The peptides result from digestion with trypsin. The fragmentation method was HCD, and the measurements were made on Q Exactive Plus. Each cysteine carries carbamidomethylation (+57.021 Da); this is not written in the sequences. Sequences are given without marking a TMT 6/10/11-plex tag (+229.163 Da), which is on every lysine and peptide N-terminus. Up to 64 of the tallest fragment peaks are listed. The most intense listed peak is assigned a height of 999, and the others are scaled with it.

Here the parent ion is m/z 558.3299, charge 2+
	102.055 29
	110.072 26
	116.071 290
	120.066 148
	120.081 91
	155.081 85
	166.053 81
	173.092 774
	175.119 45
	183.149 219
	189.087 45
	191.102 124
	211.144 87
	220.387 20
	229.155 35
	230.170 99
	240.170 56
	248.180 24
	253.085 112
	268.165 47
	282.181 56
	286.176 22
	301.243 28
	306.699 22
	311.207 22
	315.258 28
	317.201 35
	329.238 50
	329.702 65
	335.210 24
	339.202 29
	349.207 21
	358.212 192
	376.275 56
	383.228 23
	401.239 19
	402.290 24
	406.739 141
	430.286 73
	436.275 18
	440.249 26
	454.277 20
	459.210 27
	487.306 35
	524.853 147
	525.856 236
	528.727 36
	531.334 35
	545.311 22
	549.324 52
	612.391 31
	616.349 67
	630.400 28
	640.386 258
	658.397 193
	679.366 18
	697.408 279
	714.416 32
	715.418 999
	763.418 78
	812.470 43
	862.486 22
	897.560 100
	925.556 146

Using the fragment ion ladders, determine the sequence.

With a charge of 2+, the precursor at m/z 558.3299 amounts to 1114.645 Da as a neutral molecule.

y ladder (C-terminus first), start = water + proton (19.018):
y1 120.066: +101.048 = T
y2 191.102: +71.036 = A
y4 401.239: +210.137 = a gap that could be L/I + P
Last y -> MH+ (whole peptide): 714.41 = a stretch of undetermined residues

b series, reading in from the N-terminus, initial value a proton (1.007):
b1 317.201: +316.194 = S with the terminal +229.16
b2 430.286: +113.085 = L/I
b4 658.397: +228.111 = a gap that could be D + L/I, or E + V, or M + P
b5 715.418: +57.021 = G
b6 812.470: +97.052 = P
b7 925.556: +113.086 = L/I
The last b ion falls 172.09 short of MH+ minus water, which corresponds to a gap that could be A + T

Sequence with mass gaps: SL<gap 228.111>GPLAT. Leu and Ile weigh the same, so both are written L.

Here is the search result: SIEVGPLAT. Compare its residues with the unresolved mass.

The gap of 228.111 is EV, calculated 228.111.
The whole peptide comes to 1114.644 Da, against 1114.645 measured.

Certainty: very high
Annotated peaks:
  120.066 y1
  191.102 y2
  401.239 y4
  317.201 b1
  430.286 b2
  658.397 b4
  715.418 b5
  812.470 b6
  925.556 b7
  102.055 y1-H2O
  173.092 y2-H2O
  286.176 y3-H2O
  383.228 y4-H2O
  440.249 y5-H2O
  640.386 b4-H2O
  697.408 b5-H2O
  402.290 a2
  531.334 a3
  630.400 a4
  897.560 a7
  549.324 precursor-H2O^2+
  155.081 int. GP
  183.149 int. PL-CO
  211.144 int. PL
  268.165 int. GPL
  282.181 int. PLA
  339.202 int. GPLA
  230.170 intact tag